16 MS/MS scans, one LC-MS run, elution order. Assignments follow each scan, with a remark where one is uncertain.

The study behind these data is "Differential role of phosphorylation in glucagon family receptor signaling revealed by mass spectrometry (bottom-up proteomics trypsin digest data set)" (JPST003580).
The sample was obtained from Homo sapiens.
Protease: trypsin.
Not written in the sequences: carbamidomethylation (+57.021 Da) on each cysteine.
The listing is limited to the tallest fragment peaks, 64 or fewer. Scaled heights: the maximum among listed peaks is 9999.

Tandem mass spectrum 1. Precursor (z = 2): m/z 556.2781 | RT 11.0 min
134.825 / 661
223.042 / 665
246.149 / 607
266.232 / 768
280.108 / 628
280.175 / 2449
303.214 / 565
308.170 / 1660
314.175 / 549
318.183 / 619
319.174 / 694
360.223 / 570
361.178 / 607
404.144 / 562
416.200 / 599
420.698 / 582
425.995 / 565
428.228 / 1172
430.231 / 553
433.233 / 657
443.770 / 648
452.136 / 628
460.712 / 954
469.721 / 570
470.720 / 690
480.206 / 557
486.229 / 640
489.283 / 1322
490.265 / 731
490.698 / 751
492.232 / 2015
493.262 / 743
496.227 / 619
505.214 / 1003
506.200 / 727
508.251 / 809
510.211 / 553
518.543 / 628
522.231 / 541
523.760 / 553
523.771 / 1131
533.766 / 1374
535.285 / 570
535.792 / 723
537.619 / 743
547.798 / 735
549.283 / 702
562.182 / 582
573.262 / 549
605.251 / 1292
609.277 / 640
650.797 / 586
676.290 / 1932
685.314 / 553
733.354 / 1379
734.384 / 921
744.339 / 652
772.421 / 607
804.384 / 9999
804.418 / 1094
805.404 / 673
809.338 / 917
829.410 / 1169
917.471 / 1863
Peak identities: 303.214 is y2, 489.283 is y4, 809.338 is b8
Ranked matches:
  ALHDEGADRK (0.60)
  another sequence or form (0.40)
Precursor neutral mass: 1110.542 Da

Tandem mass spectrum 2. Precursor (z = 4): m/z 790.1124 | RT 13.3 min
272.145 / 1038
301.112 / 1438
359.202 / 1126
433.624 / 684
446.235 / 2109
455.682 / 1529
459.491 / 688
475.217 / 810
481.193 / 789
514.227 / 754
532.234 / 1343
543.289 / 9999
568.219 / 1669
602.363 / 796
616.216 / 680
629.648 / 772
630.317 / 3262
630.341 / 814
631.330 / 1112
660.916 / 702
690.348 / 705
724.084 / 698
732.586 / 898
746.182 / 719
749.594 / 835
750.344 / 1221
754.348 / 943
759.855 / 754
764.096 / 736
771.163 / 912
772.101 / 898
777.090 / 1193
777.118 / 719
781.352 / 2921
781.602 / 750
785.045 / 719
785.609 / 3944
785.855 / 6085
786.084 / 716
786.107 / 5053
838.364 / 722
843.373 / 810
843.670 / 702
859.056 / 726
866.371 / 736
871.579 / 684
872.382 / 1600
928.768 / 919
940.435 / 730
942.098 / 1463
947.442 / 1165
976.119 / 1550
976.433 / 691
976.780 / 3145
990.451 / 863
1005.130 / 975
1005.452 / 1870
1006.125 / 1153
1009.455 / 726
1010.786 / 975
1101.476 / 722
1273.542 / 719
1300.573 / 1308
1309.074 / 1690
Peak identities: none
Ranked matches: no confident match
Precursor neutral mass: 3156.420 Da

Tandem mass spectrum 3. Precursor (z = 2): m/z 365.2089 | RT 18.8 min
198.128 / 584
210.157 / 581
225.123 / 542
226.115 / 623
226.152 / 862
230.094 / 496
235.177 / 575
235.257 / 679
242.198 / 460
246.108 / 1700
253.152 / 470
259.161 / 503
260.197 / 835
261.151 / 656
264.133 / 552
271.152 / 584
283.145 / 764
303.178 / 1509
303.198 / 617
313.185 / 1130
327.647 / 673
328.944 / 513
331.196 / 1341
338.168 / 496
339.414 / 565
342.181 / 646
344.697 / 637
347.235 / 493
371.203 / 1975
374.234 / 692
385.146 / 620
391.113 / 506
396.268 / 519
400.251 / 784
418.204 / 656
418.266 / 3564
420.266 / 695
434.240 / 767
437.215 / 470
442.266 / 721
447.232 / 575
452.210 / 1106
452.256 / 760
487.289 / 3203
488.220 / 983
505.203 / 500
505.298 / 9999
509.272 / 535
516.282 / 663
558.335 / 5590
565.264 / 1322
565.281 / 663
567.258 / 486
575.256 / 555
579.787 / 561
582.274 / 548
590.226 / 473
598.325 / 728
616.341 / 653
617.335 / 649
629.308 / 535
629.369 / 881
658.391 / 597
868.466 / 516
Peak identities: none
Ranked matches: not identified
Precursor neutral mass: 728.403 Da

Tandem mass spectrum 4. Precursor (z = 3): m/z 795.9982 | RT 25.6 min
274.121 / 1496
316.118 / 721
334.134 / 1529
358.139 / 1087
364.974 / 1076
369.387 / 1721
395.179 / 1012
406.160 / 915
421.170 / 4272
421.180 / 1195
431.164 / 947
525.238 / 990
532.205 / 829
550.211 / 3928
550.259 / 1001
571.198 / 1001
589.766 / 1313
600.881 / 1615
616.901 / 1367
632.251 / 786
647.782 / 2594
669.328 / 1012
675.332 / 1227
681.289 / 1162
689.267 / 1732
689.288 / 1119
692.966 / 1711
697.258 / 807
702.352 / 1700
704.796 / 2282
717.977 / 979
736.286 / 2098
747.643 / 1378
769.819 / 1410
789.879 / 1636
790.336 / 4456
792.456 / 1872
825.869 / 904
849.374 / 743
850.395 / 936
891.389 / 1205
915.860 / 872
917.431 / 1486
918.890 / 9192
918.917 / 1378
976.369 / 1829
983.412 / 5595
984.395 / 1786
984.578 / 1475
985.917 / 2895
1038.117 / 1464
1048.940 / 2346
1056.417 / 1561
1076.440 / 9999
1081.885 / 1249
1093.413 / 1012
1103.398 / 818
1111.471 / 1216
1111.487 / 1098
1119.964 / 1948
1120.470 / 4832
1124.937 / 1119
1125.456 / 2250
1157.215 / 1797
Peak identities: 274.121 is b3-H2O, 421.170 is b4, 525.238 is y9^2+, 532.205 is b5-H2O, 550.211 is b5, 589.766 is y10^2+, 675.332 is y5, 704.796 is y12^2+, 736.286 is b7, 790.336 is p-NH3^3+, 825.869 is y14^2+, 849.374 is b8, 918.890 is y16^2+, 983.412 is y17^2+, 1076.440 is y19^2+, 1093.413 is b10, 1119.964 is y20^2+, 1120.470 is y20^2+ isotope
Ranked matches:
  FSGEEGEIEDDESGTENREEK (0.99)
PTMs: none
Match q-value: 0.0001
Species: Homo sapiens
Precursor neutral mass: 2384.973 Da

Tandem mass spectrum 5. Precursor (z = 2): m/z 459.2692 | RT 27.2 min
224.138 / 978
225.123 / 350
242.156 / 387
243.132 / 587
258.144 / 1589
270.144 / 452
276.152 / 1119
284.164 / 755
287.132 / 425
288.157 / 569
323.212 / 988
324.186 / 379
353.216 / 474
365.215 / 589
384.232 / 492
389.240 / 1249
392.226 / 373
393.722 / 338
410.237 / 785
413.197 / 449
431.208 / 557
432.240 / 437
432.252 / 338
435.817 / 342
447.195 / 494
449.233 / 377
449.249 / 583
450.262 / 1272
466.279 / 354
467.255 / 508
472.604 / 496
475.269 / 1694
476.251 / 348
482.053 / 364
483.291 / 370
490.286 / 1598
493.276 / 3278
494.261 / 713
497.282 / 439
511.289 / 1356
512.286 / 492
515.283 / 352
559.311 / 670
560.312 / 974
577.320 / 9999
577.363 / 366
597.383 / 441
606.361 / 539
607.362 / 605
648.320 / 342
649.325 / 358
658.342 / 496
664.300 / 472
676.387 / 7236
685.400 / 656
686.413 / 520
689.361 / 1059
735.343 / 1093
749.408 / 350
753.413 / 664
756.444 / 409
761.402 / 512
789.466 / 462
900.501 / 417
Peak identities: 224.138 is b2-H2O, 225.123 is b2-NH3, 243.132 is internal LE, 258.144 is y2-H2O, 270.144 is internal VST-H2O, 276.152 is y2, 288.157 is internal VST, 323.212 is b3-H2O, 324.186 is b3-NH3, 389.240 is y3, 410.237 is b4-H2O, 450.262 is p-H2O^2+, 490.286 is y4, 511.289 is b5-H2O, 559.311 is y5-H2O, 577.320 is y5, 676.387 is y6, 753.413 is b7-H2O, 789.466 is y7
Ranked matches:
  QLVSTLEK (0.99)
PTMs: none
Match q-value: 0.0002
Species: Homo sapiens
Precursor neutral mass: 916.524 Da

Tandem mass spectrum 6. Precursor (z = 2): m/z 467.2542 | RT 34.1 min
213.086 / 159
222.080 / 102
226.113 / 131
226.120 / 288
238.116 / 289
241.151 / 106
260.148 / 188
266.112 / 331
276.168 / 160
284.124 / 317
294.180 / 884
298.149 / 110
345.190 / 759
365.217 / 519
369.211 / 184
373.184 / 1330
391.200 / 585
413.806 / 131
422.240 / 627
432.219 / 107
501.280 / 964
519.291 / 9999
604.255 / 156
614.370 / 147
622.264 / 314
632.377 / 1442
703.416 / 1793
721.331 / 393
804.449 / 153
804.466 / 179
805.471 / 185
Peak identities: 213.086 is b2-H2O, 260.148 is y4^2+, 284.124 is b3-H2O, 373.184 is internal SRE, 501.280 is y4-H2O, 519.291 is y4, 614.370 is y5-H2O, 632.377 is y5, 703.416 is y6
Ranked matches:
  TEALSREK (0.85)
  another sequence or form (0.15)
PTMs: none
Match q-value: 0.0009
Species: Homo sapiens
Precursor neutral mass: 932.494 Da

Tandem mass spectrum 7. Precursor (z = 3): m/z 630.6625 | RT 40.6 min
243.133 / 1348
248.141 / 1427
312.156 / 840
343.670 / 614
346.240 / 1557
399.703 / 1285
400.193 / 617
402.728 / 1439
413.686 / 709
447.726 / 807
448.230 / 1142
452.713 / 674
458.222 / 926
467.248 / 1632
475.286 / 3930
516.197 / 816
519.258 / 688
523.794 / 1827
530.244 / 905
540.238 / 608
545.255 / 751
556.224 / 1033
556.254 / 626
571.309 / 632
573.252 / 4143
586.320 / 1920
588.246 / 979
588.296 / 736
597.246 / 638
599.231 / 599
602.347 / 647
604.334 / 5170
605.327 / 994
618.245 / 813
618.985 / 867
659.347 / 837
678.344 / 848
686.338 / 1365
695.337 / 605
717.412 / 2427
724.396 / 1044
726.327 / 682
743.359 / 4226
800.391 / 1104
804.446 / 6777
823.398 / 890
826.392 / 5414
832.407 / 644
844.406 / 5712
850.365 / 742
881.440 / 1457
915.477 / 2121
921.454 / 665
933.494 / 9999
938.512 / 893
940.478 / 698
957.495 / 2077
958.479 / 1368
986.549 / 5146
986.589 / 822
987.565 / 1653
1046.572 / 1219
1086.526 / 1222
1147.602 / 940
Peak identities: 243.133 is internal IE, 343.670 is b6^2+, 346.240 is y3, 402.728 is y7^2+, 458.222 is b4, 467.248 is y8^2+, 475.286 is y4, 523.794 is y9^2+, 545.255 is a5, 556.224 is b5-NH3, 573.252 is b5, 586.320 is y5-H2O, 604.334 is y5, 686.338 is b6, 717.412 is y6, 726.327 is b7-NH3, 743.359 is b7, 804.446 is y7, 823.398 is y15-NH3^2+, 826.392 is b8-H2O, 844.406 is b8, 881.440 is y16^2+, 915.477 is y8-H2O, 933.494 is y8, 940.478 is b9-NH3, 957.495 is b9, 1046.572 is y9, 1086.526 is b10, 1147.602 is y10
Ranked matches:
  KVDDDLGTIESLEEAKK (0.99)
PTMs: none
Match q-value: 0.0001
Species: Homo sapiens
Precursor neutral mass: 1888.966 Da

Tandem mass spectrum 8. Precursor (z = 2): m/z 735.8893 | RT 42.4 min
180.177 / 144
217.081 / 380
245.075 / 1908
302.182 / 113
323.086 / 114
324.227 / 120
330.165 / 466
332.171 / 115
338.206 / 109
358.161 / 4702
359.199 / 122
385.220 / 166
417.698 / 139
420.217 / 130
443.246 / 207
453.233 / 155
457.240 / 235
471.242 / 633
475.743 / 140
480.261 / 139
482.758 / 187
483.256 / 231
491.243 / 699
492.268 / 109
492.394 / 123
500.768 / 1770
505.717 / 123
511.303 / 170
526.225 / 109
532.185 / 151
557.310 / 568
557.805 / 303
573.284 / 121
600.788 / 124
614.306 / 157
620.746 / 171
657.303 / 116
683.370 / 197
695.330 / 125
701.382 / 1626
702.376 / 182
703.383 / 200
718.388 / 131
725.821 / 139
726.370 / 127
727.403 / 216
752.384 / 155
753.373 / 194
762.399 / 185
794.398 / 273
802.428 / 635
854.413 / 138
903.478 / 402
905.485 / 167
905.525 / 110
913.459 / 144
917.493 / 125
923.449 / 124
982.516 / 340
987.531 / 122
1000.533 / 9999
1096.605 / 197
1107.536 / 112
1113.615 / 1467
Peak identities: 217.081 is a2, 245.075 is b2, 324.227 is internal ILP, 330.165 is a3, 358.161 is b3, 443.246 is a4, 453.233 is b4-H2O, 471.242 is b4, 491.243 is y4, 500.768 is y9^2+, 557.310 is y10^2+, 683.370 is y6-H2O, 701.382 is y6, 752.384 is b7-H2O, 802.428 is y7, 903.478 is y8, 982.516 is y9-H2O, 1000.533 is y9, 1113.615 is y10
Ranked matches:
  DEILPTTPISEQK (0.99)
PTMs: none
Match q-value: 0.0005
Species: Homo sapiens
Precursor neutral mass: 1469.764 Da

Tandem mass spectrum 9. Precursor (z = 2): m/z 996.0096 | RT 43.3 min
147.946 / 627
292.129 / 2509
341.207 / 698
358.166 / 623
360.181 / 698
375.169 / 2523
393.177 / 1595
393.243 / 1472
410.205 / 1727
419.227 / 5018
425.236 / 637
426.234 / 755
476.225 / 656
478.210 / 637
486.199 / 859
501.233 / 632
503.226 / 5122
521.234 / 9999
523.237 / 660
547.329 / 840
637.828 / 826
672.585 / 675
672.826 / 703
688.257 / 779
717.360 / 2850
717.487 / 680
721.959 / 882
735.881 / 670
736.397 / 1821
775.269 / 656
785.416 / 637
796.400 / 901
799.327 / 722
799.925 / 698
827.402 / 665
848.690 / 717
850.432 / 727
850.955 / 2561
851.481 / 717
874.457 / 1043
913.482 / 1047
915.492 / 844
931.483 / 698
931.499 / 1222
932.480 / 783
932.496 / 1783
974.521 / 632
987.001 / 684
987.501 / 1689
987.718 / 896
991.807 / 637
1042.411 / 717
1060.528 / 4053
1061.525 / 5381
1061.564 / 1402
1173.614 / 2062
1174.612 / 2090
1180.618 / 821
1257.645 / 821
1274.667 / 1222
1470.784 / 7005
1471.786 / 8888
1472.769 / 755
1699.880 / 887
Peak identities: 292.129 is b2, 375.169 is b3-H2O, 393.177 is b3, 419.227 is y4, 426.234 is internal TQPV, 503.226 is b4-H2O, 521.234 is b4, 637.828 is y12^2+, 717.360 is b6, 735.881 is y14^2+, 799.925 is y15^2+, 850.432 is y16^2+, 874.457 is y8, 913.482 is b8-H2O, 931.483 is b8, 932.480 is b8 isotope, 987.001 is p-H2O^2+, 987.501 is p-NH3^2+, 1060.528 is y10, 1061.525 is y10 isotope, 1173.614 is y11, 1174.612 is y11 isotope, 1257.645 is y12-NH3, 1274.667 is y12, 1470.784 is y14, 1471.786 is y14 isotope, 1699.880 is y16
Ranked matches:
  YQTQPVTLGEVEQVQSGK (0.90)
PTMs: none
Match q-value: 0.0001
Species: Homo sapiens
Precursor neutral mass: 1990.005 Da

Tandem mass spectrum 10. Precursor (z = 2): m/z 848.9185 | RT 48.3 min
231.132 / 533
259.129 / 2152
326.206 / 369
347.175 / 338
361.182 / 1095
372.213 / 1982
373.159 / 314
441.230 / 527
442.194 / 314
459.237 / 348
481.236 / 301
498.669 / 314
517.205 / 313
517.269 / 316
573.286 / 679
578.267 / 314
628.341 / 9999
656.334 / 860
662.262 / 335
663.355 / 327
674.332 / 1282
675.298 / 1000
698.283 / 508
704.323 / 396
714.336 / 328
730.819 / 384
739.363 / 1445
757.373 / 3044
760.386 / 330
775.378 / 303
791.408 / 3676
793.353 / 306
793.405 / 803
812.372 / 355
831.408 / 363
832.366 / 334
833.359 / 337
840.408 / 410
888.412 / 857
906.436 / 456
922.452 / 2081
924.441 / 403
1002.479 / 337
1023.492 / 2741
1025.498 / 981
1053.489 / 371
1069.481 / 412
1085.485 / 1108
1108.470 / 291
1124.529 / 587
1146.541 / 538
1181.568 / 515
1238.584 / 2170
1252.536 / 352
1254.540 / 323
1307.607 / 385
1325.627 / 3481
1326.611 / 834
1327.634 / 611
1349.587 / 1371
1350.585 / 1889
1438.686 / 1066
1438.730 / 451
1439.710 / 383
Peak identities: 459.237 is y3, 573.286 is y5, 791.408 is y7, 840.408 is p-NH3^2+, 888.412 is b7-H2O, 906.436 is b7, 1025.498 is a8, 1053.489 is b8, 1124.529 is b9, 1181.568 is b10, 1238.584 is b11
Ranked matches:
  AIMRTM[+15.9949]WFAGGFHR (0.70)
  AIM[+15.9949]RTMWFAGGFHR (0.20)
The site of the modification is ambiguous.
Species: Homo sapiens
Precursor neutral mass: 1695.822 Da

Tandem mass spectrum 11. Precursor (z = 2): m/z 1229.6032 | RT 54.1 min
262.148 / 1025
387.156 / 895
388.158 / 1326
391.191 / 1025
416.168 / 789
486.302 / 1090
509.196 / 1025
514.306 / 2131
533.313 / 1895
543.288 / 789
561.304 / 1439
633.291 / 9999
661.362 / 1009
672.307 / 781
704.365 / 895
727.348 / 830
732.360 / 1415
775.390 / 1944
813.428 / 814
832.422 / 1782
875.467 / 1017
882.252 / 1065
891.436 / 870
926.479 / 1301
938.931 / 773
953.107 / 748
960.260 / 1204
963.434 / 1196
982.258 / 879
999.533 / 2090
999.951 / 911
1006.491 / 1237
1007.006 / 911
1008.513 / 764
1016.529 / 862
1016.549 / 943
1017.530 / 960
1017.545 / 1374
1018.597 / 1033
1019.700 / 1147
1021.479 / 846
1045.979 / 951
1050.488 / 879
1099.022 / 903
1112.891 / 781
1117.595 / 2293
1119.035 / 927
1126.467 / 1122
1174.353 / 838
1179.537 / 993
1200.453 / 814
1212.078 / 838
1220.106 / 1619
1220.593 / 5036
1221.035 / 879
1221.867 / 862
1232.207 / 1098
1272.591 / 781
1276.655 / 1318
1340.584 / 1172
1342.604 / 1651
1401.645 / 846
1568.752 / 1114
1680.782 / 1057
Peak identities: none
Ranked matches: not identified
Precursor neutral mass: 2457.192 Da

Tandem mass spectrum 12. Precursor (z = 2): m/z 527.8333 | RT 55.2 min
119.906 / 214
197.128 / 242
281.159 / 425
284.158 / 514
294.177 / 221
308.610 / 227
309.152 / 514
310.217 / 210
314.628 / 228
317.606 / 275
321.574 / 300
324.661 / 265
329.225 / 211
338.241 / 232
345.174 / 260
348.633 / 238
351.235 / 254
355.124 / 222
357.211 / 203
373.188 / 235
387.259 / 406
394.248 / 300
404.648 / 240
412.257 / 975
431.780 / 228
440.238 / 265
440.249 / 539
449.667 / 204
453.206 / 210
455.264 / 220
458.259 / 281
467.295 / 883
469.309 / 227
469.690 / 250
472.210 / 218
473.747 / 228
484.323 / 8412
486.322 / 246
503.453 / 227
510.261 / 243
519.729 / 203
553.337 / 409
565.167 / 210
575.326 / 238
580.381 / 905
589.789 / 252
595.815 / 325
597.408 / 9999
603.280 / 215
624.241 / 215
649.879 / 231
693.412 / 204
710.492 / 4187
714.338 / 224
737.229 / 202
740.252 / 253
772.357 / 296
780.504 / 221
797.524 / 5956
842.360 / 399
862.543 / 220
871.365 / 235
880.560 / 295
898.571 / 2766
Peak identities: 197.128 is internal PV, 345.174 is b4, 440.249 is b5-H2O, 458.259 is b5, 467.295 is y4-NH3, 484.323 is y4, 553.337 is b6-H2O, 580.381 is y5-NH3, 597.408 is y5, 710.492 is y6, 780.504 is y7-NH3, 797.524 is y7, 862.543 is b9-H2O, 898.571 is y8
Ranked matches:
  GVTSILPVLR (0.99)
PTMs: none
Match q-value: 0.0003
Species: Homo sapiens
Precursor neutral mass: 1053.652 Da

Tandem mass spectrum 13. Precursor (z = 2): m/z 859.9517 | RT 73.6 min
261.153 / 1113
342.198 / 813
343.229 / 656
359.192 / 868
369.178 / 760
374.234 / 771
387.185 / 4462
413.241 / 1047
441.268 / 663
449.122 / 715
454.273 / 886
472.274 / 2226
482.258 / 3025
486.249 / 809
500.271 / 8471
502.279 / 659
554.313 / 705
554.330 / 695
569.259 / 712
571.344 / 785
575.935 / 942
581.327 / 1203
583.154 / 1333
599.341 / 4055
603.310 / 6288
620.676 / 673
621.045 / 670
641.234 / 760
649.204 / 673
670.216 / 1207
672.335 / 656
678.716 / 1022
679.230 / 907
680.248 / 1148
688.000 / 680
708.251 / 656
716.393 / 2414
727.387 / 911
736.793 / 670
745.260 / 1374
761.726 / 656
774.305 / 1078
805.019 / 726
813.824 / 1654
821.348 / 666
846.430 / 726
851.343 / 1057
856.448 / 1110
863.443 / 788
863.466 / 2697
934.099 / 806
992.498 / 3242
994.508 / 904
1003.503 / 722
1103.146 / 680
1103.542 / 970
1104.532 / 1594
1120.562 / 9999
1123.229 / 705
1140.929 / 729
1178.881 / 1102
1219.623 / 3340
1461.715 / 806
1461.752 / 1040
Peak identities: 261.153 is y2, 359.192 is a4, 369.178 is b4-H2O, 374.234 is y3, 387.185 is b4, 413.241 is internal AVEL, 441.268 is internal VELV, 472.274 is a5, 482.258 is b5-H2O, 500.271 is b5, 571.344 is a6, 581.327 is b6-H2O, 599.341 is b6, 603.310 is y5, 716.393 is y6, 727.387 is b7, 846.430 is y7-NH3, 856.448 is b8, 863.466 is y7, 992.498 is y8, 1003.503 is b9, 1103.542 is y9-NH3, 1120.562 is y9, 1219.623 is y10, 1461.752 is y12
Ranked matches:
  SAVELVQEFLNDLNK (0.99)
PTMs: none
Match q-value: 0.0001
Species: Homo sapiens
Precursor neutral mass: 1717.889 Da

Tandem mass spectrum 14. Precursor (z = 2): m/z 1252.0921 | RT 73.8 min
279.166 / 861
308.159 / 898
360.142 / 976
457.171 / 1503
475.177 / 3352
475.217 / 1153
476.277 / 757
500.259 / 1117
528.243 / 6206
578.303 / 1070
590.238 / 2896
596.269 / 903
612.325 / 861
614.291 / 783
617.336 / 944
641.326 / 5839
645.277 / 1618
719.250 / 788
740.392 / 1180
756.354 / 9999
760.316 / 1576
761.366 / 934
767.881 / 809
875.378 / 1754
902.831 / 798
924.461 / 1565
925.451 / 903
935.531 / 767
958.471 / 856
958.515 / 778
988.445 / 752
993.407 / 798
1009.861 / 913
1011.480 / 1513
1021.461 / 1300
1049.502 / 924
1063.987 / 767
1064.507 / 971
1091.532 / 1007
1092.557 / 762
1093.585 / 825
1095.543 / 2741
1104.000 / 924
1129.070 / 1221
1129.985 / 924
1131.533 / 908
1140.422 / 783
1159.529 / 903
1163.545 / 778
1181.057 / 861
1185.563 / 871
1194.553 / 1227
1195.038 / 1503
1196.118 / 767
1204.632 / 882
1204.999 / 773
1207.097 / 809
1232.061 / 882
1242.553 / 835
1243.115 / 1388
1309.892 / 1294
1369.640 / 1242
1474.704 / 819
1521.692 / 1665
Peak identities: none
Ranked matches: not identified
Precursor neutral mass: 2502.170 Da

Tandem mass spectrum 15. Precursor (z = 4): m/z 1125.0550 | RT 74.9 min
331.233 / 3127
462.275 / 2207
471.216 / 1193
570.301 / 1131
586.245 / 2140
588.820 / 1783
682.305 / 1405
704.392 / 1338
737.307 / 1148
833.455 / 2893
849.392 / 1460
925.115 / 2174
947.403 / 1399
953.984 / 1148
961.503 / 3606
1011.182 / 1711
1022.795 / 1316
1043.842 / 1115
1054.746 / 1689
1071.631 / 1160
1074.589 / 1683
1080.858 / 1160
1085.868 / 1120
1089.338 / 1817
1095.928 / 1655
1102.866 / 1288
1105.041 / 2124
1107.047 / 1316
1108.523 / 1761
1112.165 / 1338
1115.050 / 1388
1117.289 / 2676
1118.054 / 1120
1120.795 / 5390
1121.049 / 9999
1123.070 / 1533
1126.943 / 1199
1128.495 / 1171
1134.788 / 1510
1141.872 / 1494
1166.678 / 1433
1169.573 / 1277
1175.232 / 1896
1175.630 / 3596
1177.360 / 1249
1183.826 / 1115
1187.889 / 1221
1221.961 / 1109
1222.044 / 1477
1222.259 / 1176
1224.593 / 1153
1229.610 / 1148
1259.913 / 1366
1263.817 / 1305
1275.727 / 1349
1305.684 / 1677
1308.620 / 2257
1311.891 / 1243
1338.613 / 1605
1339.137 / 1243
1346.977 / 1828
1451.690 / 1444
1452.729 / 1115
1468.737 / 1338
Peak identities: 331.233 is y3, 462.275 is y4, 471.216 is b5, 570.301 is b11^2+, 586.245 is b6, 682.305 is b7-NH3, 704.392 is y6, 833.455 is y7, 961.503 is y8, 1074.589 is y9, 1120.795 is p-NH3^4+, 1121.049 is p-NH3^4+ isotope, 1141.872 is b30^3+, 1175.630 is y10, 1222.259 is b32^3+, 1338.613 is y22^2+, 1451.690 is b26^2+
Ranked matches:
  QGVDADINGLRQVLDNLTMEKSDLEM[+15.9949]QYETLQEELMALK (0.45)
  QGVDADINGLRQVLDNLTM[+15.9949]EKSDLEMQYETLQEELMALK (0.45)
The site of the modification is ambiguous.
Species: Homo sapiens
Precursor neutral mass: 4496.191 Da

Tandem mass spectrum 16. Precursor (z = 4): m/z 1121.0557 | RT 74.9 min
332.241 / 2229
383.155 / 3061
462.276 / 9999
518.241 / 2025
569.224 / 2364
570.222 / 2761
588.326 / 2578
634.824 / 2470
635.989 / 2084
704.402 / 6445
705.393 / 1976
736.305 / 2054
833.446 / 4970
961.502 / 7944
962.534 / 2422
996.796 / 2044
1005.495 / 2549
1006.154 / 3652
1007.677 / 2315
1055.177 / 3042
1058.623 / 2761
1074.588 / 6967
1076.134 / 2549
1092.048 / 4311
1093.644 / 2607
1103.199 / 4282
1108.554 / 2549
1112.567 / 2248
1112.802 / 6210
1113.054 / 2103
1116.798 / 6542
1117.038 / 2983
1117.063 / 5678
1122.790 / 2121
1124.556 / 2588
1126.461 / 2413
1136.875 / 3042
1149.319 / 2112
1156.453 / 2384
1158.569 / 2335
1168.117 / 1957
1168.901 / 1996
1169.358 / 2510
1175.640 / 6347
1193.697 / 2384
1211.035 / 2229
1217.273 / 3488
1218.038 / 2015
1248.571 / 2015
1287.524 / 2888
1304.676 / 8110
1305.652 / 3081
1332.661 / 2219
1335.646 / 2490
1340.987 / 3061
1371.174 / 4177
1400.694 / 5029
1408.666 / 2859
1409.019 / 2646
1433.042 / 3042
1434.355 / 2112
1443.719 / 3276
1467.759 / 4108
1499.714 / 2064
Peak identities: 383.155 is b4-NH3, 462.276 is y4, 569.224 is b6-NH3, 588.326 is y10^2+, 704.402 is y6, 833.446 is y7, 961.502 is y8, 1005.495 is b27^3+, 1074.588 is y9, 1092.048 is b20^2+, 1116.798 is p-NH3^4+, 1175.640 is y10, 1304.676 is y11, 1443.719 is b26^2+, 1467.759 is y12
Ranked matches:
  QGVDADINGLRQVLDNLTMEKSDLEMQYETLQEELMALK (0.90)
PTMs: none
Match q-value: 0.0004
Species: Homo sapiens
Precursor neutral mass: 4480.194 Da